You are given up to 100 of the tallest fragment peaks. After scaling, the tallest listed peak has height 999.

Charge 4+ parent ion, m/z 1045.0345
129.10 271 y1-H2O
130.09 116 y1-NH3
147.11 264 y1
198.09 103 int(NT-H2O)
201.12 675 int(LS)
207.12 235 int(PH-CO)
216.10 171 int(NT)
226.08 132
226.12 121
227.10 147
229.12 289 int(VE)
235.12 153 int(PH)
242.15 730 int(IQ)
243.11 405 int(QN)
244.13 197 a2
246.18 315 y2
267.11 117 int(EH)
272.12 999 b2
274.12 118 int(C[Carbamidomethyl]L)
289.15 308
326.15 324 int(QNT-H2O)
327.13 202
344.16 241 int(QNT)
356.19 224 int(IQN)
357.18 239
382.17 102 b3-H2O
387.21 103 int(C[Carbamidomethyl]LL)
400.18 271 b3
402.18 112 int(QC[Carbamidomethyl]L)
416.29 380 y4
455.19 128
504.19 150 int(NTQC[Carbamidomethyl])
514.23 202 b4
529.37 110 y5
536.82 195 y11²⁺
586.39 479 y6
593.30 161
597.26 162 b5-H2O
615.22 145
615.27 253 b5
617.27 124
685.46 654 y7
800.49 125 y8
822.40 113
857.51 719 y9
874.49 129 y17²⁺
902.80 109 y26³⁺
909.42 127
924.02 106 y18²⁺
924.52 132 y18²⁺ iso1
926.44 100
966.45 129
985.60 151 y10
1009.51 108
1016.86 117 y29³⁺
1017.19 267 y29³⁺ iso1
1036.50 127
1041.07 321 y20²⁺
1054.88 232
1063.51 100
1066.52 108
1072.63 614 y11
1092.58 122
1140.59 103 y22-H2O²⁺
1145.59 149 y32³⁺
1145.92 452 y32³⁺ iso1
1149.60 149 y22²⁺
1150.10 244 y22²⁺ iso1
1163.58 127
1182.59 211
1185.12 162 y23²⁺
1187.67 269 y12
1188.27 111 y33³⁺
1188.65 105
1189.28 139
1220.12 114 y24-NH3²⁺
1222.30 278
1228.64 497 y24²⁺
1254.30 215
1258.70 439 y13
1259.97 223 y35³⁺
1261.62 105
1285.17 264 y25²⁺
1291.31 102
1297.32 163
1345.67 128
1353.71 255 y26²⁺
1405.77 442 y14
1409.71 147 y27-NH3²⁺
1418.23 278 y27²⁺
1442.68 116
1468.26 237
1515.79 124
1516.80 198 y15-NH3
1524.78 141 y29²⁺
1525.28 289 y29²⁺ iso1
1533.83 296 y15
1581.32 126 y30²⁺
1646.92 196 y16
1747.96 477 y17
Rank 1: [Carbamyl]-DIQNTQC[Carbamidomethyl]LLNVEHLSAGC[Carbamidomethyl]PHVTLQFADSKGDVGLGLVK
ID confidence: 0.90
Lower-ranked matches: nothing close
Modifications: carbamylation on the N-terminus, carbamidomethylation on C7 and carbamidomethylation on C18
Molecular formula: C179H290N52O59S2
Monoisotopic mass: 4176.0732 Da
Matched intensity: 78%
Source protein: Staphylococcal nuclease domain-containing protein 1 (SND1, Q7KZF4)
Order not fixed by the main ion series: D1-I2, C7-L8, N10-V11, G17-C18, P19-H20, G35-L36

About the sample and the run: The sample originates from Homo sapiens. Sample conditions: clinical group: histologically normal; time: fetal; material: testis; extract: basic reversed-phase peptide fractionation; method: basic reversed-phase fractionation, LTQ Orbitrap Elite; fraction: 19. Digestion protease: trypsin. Method used for fragmentation: HCD.